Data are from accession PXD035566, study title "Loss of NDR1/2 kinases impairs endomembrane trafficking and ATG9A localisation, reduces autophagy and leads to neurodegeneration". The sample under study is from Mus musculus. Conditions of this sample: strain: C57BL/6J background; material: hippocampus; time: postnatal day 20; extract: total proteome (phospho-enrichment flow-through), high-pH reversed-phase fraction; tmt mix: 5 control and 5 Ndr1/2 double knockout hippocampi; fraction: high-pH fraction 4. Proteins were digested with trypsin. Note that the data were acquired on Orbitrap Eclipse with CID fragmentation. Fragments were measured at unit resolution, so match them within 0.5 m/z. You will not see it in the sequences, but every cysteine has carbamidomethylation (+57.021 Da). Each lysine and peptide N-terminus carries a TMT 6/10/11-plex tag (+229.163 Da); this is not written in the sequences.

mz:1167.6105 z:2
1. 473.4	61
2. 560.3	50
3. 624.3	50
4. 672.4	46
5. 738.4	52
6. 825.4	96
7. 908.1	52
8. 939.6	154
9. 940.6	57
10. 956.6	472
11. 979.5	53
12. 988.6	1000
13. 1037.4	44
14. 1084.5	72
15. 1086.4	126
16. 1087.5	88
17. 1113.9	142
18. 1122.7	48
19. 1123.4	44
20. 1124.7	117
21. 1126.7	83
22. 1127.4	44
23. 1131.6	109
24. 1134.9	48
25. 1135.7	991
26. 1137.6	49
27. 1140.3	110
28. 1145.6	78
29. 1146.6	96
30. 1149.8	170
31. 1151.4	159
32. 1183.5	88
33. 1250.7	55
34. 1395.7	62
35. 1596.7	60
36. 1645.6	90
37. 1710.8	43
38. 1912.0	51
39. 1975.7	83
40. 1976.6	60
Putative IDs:
1. EPPPGMFVVPDTVDM[+15.9949]TK (prob. 0.90)
Molecular formula: C99[13C]8H170N20[15N]2O31S2; Monoisotopic mass: 2333.2053 Da; Precursor mass error: +0.5 ppm; Explained intensity: 37%; Cleavages seen: 5 of 16; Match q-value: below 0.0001; Source protein: Ubiquitin-conjugating enzyme E2 Z (Ube2z, Q3UE37); Location: 116-132; Protein's organism: Mus musculus; Measured neutral mass: 2333.206 Da; Order taken from the database: P2-V8, P10-D11, T12-D14, M15-K17
Explained peaks:
1. 473.4	61 <n/a>
2. 560.3	50 <n/a>
3. 624.3	50 <y3>
4. 672.4	46 <n/a>
5. 738.4	52 <n/a>
6. 825.4	96 <n/a>
7. 908.1	52 <n/a>
8. 939.6	154 <y6>
9. 940.6	57 <y6 isotope>
10. 956.6	472 <n/a>
11. 979.5	53 <y16-H2O^2>
12. 988.6	1000 <y16^2>
13. 1037.4	44 <y7-NH3>
14. 1084.5	72 <b8>
15. 1086.4	126 <n/a>
16. 1087.5	88 <n/a>
17. 1113.9	142 <n/a>
18. 1122.7	48 <n/a>
19. 1123.4	44 <n/a>
20. 1124.7	117 <n/a>
21. 1126.7	83 <n/a>
22. 1127.4	44 <n/a>
23. 1131.6	109 <n/a>
24. 1134.9	48 <n/a>
25. 1135.7	991 <n/a>
26. 1137.6	49 <n/a>
27. 1140.3	110 <n/a>
28. 1145.6	78 <n/a>
29. 1146.6	96 <n/a>
30. 1149.8	170 <n/a>
31. 1151.4	159 <y8>
32. 1183.5	88 <b9>
33. 1250.7	55 <y9>
34. 1395.7	62 <b11>
35. 1596.7	60 <n/a>
36. 1645.6	90 <n/a>
37. 1710.8	43 <b14>
38. 1912.0	51 <n/a>
39. 1975.7	83 <y16>
40. 1976.6	60 <y16 isotope>